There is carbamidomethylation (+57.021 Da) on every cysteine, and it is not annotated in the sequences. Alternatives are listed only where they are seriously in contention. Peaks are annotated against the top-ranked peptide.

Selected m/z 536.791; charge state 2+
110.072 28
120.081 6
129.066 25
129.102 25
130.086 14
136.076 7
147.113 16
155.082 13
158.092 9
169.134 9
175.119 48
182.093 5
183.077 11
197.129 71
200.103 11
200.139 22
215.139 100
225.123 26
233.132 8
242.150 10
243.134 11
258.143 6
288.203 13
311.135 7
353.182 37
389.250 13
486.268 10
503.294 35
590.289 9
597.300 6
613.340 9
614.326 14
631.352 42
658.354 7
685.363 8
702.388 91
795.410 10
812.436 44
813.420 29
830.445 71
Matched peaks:
175.119 → y1
288.203 → y2
389.250 → y3
503.294 → y4
631.352 → y5
702.388 → y6
830.445 → y7
243.134 → b2
158.092 → y1-NH3
486.268 → y4-NH3
613.340 → y5-H2O
614.326 → y5-NH3
685.363 → y6-NH3
812.436 → y7-H2O
813.420 → y7-NH3
225.123 → b2-H2O
353.182 → b3-H2O
215.139 → a2
200.103 → int QA
242.150 → int IQ
Likeliest peptide: EIQAQNTLR
Confidence: 99%
Modified residues: none
Bonds covered: 7 of 8
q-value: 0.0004
Protein's organism: Spodoptera frugiperda
Measured neutral mass: 1071.567 Da
Order not fixed by the main ion series: E1-I2

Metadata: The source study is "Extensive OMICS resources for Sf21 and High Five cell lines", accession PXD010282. Species in the dataset: Spodoptera frugiperda and Trichoplusia ni. Sample conditions: strain: Sf21; material: cells; extract: tryptic peptides, high pH reversed-phase prefractionated; method: MaxQuant Andromeda peak list, HCD FTMS. Proteolysis was carried out with trypsin. Peaks come from MaxQuant's processed lists, in which most multiply charged fragments are given as 1+.